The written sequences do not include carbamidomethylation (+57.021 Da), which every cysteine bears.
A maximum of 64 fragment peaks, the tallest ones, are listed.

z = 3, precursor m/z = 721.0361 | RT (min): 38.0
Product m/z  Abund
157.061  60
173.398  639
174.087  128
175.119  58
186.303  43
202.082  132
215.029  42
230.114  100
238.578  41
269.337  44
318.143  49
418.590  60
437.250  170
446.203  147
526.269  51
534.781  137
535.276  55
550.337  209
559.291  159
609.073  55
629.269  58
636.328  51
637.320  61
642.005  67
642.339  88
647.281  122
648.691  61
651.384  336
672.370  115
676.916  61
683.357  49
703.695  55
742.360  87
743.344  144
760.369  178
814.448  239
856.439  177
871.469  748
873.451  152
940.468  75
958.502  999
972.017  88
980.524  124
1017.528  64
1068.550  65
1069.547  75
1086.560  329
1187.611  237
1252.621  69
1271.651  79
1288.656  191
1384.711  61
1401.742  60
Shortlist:
* NSPYGQILTTQSGYTLYVR: 0.99
Mods: none; Calculated monoisotopic mass: 2160.0851 Da; Precursor mass error: +0.6 ppm; Intensity explained: 73%; Protein match: Lipoprotein (FEAC_11300, A0A0D8FY41); Residues: 100-118; Protein's organism: Ferrimicrobium acidiphilum; Residues the ladder does not order: N1-S2, P3-Q6, Y17-V18
Annotated peaks: 174.087 -> a2, 175.119 -> y1, 202.082 -> b2, 230.114 -> int. TQ, 318.143 -> int. PYG, 437.250 -> y3, 446.203 -> int. PYGQ, 534.781 -> y9-H2O++, 535.276 -> y9-NH3++, 550.337 -> y4, 559.291 -> int. PYGQI, 629.269 -> b6-H2O, 647.281 -> b6, 651.384 -> y5, 672.370 -> int. PYGQIL, 742.360 -> b7-H2O, 743.344 -> b7-NH3, 760.369 -> b7, 814.448 -> y6, 871.469 -> y7, 873.451 -> b8, 958.502 -> y8, 980.524 -> y17++, 1068.550 -> y9-H2O, 1069.547 -> y9-H2O isotope, 1086.560 -> y9, 1187.611 -> y10, 1288.656 -> y11, 1384.711 -> y12-NH3, 1401.742 -> y12

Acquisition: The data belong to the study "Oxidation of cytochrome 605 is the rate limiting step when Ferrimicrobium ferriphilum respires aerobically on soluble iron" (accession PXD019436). The sample analysed here came from Ferrimicrobium acidiphilum DSM 19497. Conditions of this sample: run type: fraction series; strain: DSM 19497; material: cells; fraction: basic reverse phase fraction 04. Protease used: trypsin. Spectra from Orbitrap Fusion, fragmentation method HCD.